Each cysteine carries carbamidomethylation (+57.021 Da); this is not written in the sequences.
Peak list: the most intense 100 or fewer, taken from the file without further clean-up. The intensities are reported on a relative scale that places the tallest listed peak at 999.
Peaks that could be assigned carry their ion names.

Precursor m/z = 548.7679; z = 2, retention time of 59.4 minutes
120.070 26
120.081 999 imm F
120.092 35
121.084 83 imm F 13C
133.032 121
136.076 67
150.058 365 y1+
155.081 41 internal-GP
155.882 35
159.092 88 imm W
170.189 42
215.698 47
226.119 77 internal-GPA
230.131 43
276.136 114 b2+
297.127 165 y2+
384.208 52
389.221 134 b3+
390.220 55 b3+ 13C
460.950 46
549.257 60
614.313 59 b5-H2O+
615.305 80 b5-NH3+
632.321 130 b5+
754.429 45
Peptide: QFLWGPAFM
Confidence: almost certain
Mods: none
Elemental formula: C55H73N11O11S
Monoisotopic mass: 1095.5212 Da
Error: +0.1 ppm
Matched intensity: 79%
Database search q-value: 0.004
Species: Homo sapiens

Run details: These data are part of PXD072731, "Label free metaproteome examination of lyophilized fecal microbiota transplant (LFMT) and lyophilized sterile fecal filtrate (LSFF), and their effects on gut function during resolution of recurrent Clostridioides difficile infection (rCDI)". organism=Homo sapiens. The digestion used trypsin. Fragmentation: HCD; instrument: Orbitrap Exploris 480.